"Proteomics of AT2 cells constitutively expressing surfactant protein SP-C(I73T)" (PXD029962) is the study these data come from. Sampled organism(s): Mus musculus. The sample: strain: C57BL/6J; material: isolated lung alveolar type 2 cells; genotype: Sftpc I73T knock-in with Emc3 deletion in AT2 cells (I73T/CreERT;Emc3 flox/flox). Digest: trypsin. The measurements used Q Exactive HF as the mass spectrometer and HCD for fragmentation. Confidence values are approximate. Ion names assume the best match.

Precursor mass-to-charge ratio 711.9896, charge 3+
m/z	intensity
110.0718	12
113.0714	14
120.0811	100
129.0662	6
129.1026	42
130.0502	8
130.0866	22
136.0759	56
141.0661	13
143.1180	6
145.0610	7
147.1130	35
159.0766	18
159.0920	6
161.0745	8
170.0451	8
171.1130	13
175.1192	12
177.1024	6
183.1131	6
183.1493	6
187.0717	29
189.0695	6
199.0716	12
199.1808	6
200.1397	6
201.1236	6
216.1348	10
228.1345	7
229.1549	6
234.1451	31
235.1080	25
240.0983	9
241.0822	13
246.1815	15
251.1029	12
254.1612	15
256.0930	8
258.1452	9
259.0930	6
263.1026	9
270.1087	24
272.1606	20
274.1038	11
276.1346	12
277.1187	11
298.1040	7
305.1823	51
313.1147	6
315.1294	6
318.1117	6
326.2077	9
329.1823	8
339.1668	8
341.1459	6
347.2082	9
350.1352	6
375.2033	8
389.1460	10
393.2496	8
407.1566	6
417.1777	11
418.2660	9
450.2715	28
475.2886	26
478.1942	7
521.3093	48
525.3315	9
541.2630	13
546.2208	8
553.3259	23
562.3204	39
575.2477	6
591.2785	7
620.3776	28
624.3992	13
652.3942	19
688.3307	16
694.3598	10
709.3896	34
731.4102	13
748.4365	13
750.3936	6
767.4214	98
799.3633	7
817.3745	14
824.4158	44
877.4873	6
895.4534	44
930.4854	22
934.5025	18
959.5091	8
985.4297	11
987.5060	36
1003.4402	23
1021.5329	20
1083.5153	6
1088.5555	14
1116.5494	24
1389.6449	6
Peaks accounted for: y1 at 147.1130 | y2 at 234.1451 | y3 at 305.1823 | y4 at 418.2660 | y5 at 475.2886 | y6 at 562.3204 | y7 at 709.3896 | y8 at 824.4158 | y9 at 895.4534 | y11 at 1083.5153 | b1 at 171.1130 | b2 at 228.1345 | b5 at 575.2477 | y1-H2O at 129.1026 | y1-NH3 at 130.0866 | y2-H2O at 216.1348 | y4-NH3 2+ at 201.1236 | a1 at 143.1180 | a2 at 200.1397 | int(SGI) at 258.1452 | int(IAS) at 272.1606 | int(EGM) at 318.1117 | int(SGIA) at 329.1823 | int(DFS) at 350.1352 | int(DFSG) at 407.1566 | immonium F at 120.0811
Proposed sequence: (cam)-LGMTDAFEEGMADFSGIASK
Match confidence: leaning
Also possible: none close